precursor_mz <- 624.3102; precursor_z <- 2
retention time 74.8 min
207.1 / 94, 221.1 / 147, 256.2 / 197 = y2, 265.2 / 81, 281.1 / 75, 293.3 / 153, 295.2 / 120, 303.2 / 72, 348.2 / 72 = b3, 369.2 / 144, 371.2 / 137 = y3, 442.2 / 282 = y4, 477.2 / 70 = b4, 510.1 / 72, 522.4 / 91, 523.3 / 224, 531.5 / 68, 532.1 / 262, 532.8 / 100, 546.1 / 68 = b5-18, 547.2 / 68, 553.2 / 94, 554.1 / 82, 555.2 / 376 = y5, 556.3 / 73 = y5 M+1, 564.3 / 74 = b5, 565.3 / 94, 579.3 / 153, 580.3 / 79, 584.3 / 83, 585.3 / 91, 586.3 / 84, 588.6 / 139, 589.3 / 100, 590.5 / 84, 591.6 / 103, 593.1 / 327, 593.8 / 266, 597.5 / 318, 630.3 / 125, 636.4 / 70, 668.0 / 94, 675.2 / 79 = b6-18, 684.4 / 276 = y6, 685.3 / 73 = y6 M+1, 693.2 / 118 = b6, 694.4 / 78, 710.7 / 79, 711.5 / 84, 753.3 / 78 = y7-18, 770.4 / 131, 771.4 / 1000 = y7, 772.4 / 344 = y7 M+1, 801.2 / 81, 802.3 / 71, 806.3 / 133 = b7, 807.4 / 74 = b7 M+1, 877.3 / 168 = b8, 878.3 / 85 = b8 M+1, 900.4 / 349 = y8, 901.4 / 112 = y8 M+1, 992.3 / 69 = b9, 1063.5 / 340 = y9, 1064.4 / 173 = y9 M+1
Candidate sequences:
1) ALYESELADAR[+10.0083] (high)
Elemental formula: C47[13C]6H84N10[15N]4O20
Monoisotopic mass: 1246.6069 Da
Cleavages seen: 8 of 10
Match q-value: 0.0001
Protein: Lamin-B2 (LMNB2, Q03252)
Position in protein: 94-104

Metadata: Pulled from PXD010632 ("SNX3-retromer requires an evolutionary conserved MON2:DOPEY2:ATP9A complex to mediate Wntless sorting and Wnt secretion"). The sample comes from Homo sapiens. Conditions of this sample: strain: RPE-1; material: cell lysate; extract: GFP nanotrap immunoprecipitation; silac channels: GFP (light), GFP-SNX3 (medium), GFP-SNX12 (heavy). Proteins were cut into peptides with trypsin. Data were collected with CID fragmentation on LTQ Orbitrap Velos. Fragment m/z values are accurate only to about 0.5.